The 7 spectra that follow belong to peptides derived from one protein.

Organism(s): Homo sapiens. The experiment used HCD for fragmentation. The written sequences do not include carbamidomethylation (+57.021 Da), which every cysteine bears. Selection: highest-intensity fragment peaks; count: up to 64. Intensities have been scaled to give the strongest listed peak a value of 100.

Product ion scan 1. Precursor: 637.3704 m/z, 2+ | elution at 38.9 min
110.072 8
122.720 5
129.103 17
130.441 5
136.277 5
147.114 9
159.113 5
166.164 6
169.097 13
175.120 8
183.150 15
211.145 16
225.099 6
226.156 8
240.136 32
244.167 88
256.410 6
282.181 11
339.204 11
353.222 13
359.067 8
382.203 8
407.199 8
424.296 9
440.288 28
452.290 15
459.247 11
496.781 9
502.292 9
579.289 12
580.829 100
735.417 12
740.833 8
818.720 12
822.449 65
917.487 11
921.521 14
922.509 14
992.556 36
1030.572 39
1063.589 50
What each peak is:
110.072	immonium H
129.103	y1-H2O
147.114	y1
169.097	PA internal
183.150	a2
211.145	b2
226.156	y2-H2O
240.136	PAA internal
244.167	y2
282.181	b3
339.204	PAAV internal
353.222	b4
424.296	a5
440.288	y4
452.290	b5
496.781	y10++
580.829	y12++
735.417	y7
822.449	y8
921.521	y9
992.556	y10
1030.572	b11
1063.589	y11
Suggested sequence: LPAAVSSAHPVPK
How sure: confident, 99%
Alternative assignments: none close

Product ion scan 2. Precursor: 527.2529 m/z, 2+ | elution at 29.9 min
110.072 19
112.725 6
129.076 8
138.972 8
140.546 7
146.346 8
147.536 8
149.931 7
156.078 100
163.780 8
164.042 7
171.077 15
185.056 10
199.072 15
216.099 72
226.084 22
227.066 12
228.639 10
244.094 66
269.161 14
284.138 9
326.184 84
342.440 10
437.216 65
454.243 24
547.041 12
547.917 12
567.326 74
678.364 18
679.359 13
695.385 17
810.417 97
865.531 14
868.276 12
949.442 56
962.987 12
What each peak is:
110.072	immonium H
156.078	y1
216.099	a2
226.084	b2-H2O
227.066	b2-NH3
244.094	b2
269.161	y2
326.184	y3
437.216	y4-NH3
454.243	y4
567.326	y5
678.364	y6-NH3
695.385	y6
810.417	y7
Suggested sequence: NEDQIQGLH
How sure: confident, 99%
Alternative assignments: none close

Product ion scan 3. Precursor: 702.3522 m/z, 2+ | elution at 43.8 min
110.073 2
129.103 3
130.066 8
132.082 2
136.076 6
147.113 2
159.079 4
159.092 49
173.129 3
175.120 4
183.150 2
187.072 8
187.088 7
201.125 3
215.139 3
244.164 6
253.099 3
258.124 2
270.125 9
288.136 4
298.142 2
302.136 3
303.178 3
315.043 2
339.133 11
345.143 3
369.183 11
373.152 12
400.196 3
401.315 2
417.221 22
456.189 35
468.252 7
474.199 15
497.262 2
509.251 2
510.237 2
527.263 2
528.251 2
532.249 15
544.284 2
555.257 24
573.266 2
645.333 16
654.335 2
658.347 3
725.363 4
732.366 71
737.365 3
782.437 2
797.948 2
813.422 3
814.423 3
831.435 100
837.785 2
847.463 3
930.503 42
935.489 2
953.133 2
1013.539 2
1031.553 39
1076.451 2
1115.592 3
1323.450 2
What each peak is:
159.079	a2
159.092	immonium W
173.129	TV-CO internal
175.120	y1
187.072	b2
201.125	TV internal
258.124	AW internal
270.125	WT-H2O internal
288.136	WT internal
303.178	y2
373.152	b3
400.196	y3-NH3
417.221	y3
456.189	b4-H2O
474.199	b4
532.249	y4
555.257	b5-H2O
573.266	b5
645.333	y5
732.366	y6
813.422	y7-H2O
814.423	y7-H2O isotope
831.435	y7
930.503	y8
1013.539	y9-H2O
1031.553	y9
Suggested sequence: DAWTVVSLDNQR
How sure: confident, 99%
Alternative assignments: none close

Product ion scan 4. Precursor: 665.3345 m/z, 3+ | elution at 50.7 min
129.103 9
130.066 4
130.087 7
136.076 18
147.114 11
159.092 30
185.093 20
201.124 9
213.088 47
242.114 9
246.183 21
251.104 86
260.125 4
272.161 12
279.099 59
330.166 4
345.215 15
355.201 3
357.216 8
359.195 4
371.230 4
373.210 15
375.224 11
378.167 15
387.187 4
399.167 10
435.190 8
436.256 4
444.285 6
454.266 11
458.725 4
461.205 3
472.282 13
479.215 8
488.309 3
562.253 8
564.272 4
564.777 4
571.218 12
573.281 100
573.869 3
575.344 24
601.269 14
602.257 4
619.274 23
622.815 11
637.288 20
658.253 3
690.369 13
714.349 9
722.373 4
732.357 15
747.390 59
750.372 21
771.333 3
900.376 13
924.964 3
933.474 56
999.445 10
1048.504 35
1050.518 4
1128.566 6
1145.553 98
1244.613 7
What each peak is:
129.103	y1-H2O
130.087	y1-NH3
136.076	immonium Y
147.114	y1
159.092	immonium W
185.093	PD-CO internal
201.124	VT internal
213.088	PD internal
242.114	TTG-H2O internal
246.183	y2
251.104	a2
260.125	TTG internal
272.161	TGI internal
279.099	b2
330.166	SIE internal
357.216	y3-H2O
359.195	VTTG internal
371.230	TGIV internal
373.210	TTGI internal
375.224	y3
378.167	b3
399.167	PDW internal
458.725	y8-NH3++
461.205	b4-H2O
479.215	b4
488.309	y4
562.253	b5-H2O
564.272	y10-H2O++
564.777	y10-H2O++ isotope
571.218	PDWGD internal
573.281	y10++
575.344	y5
619.274	b6-H2O
622.815	y11++
637.288	b6
658.253	PDWGDS internal
690.369	y6
722.373	a7
732.357	b7-H2O
747.390	y7
750.372	b7
933.474	y8
1048.504	y9
1145.553	y10
1244.613	y11
Suggested sequence: DYVTTGIVPDWGDSIEVK
How sure: confident, 99%
Alternative assignments: none close

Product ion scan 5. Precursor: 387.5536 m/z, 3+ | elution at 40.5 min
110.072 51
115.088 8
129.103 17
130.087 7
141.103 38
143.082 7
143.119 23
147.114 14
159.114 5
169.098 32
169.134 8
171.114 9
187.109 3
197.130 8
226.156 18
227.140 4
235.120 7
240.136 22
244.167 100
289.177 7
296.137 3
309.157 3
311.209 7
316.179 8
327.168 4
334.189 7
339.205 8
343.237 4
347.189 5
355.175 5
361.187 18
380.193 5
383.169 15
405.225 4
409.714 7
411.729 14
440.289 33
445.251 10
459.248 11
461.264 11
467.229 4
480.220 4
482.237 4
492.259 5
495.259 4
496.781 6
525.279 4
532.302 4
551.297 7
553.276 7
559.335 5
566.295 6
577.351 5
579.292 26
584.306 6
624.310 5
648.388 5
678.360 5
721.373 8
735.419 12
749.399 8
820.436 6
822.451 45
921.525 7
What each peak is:
110.072	immonium H
115.088	AA-CO internal
129.103	y1-H2O
130.087	y1-NH3
141.103	a2
143.082	AA internal
143.119	AV-CO internal
147.114	y1
159.114	VS-CO internal
169.098	b2
169.134	PV-CO internal
171.114	AV internal
187.109	VS internal
197.130	PV internal
226.156	y2-H2O
227.140	y2-NH3
235.120	HP internal
240.136	b3
244.167	y2
289.177	y5++
296.137	SAH internal
311.209	a4
334.189	HPV internal
339.205	b4
343.237	y3
361.187	b8++
383.169	SSAH internal
405.225	AHPV internal
409.714	b9++
411.729	y8++
440.289	y4
459.248	b10++
461.264	y9++
495.259	b6-H2O
496.781	y10++
532.302	y11++
566.295	b7-H2O
577.351	y5
584.306	b7
648.388	y6
721.373	b8
735.419	y7
822.451	y8
921.525	y9
Suggested sequence: PAAVSSAHPVPK
How sure: confident, 99%
Alternative assignments: none close

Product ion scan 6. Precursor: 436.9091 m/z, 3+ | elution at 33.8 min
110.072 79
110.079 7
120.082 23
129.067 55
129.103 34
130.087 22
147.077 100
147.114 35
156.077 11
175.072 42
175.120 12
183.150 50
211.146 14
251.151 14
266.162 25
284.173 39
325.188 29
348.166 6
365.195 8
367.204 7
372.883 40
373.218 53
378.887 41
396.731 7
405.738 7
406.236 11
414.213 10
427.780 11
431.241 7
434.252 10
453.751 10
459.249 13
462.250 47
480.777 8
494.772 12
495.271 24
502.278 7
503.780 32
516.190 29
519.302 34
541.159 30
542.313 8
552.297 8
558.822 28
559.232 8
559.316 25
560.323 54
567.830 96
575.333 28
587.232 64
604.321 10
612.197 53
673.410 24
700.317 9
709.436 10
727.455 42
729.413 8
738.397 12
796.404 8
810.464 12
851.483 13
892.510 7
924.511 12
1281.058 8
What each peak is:
110.072	immonium H
129.103	y1-H2O
130.087	y1-NH3
147.077	a2
147.114	y1
175.072	b2
266.162	y2-H2O
284.173	y2
325.188	PLN internal
365.195	LNH internal
367.204	b4-H2O
378.887	y9+++
405.738	y6++
462.250	PLNH internal
519.302	y8++
542.313	y4-H2O
559.316	y9-NH3++
560.323	y4
567.830	y9++
575.333	PLNHI internal
673.410	y5
738.397	PLNHIY internal
810.464	y6
924.511	y7
Suggested sequence: SSPLNHIYLHK
How sure: confident, 99%
Alternative assignments: none close

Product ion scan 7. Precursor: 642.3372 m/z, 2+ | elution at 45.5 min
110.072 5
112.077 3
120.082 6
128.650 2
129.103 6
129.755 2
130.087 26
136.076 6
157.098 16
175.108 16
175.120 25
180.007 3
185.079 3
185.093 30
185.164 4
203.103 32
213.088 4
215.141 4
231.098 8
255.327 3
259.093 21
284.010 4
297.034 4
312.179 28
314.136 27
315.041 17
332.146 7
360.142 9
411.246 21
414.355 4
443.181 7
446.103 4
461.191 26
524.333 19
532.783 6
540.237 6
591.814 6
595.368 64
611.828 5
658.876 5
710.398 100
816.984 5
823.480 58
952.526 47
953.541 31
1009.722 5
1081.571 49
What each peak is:
110.072	immonium H
175.108	a2
175.120	y1
185.093	b2-H2O
203.103	b2
213.088	TE-H2O internal
231.098	TE internal
259.093	EE internal
312.179	y2
314.136	b3-H2O
332.146	b3
360.142	TEE internal
411.246	y3
443.181	b4-H2O
461.191	b4
524.333	y4
532.783	y9-NH3++
591.814	y10++
595.368	y5
710.398	y6
823.480	y7
952.526	y8
1081.571	y9
Suggested sequence: TTEEIDALVHR
How sure: confident, 99%
Alternative assignments: none close

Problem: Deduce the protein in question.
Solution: Methionine aminopeptidase 1D, mitochondrial (METAP1D, Q6UB28).

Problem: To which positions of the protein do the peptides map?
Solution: SSPLNHIYLHK (20-30), LPAAVSSAHPVPK (54-66), PAAVSSAHPVPK (55-66), DYVTTGIVPDWGDSIEVK (72-89), NEDQIQGLH (90-98), TTEEIDALVHR (120-130), DAWTVVSLDNQR (299-310).

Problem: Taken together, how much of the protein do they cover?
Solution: That is 74 of 335 residues, so 22%.